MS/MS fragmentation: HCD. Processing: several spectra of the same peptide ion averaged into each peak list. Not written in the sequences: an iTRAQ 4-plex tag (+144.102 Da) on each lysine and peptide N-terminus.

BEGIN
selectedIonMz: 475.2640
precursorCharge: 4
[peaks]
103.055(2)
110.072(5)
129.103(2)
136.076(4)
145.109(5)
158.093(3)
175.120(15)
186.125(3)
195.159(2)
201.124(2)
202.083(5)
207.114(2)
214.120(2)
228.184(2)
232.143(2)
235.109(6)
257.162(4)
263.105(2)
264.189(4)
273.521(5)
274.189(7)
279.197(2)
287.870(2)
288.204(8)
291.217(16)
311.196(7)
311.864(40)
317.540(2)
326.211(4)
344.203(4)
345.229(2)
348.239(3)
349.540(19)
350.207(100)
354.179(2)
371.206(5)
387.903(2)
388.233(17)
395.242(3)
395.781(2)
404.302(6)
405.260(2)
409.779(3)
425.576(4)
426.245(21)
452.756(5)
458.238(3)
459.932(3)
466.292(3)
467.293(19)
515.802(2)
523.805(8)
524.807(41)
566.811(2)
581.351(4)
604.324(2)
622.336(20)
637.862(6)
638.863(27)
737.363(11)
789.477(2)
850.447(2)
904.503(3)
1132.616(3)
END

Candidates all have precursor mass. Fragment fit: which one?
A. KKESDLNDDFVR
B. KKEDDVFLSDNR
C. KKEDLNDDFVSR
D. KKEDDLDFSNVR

D fits best.

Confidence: 0.99
Identified fragments: [(350.207, "b5(3+)"), (524.807, "b5(2+)"), (311.864, "b4(3+)"), (638.863, "b7(2+)"), (426.245, "b7(3+)"), (622.336, "y5"), (467.293, "b4(2+)"), (388.233, "y3"), (175.120, "y1"), (737.363, "y6"), (274.189, "y2"), (235.109, "int FS"), (273.521, "b3(3+)"), (145.109, "cleaved tag"), (202.083, "int SN"), (371.206, "y3-17"), (581.351, "b6(2+)"), (257.162, "y2-17"), (409.779, "b3(2+)"), (158.093, "y1-17"), (186.125, "int NV-28"), (458.238, "y4-17"), (850.447, "y7"), (387.903, "b6(3+)"), (515.802, "b5-18(2+)"), (604.324, "y5-18"), (207.114, "int FS-28"), (214.120, "int NV"), (263.105, "int DF")]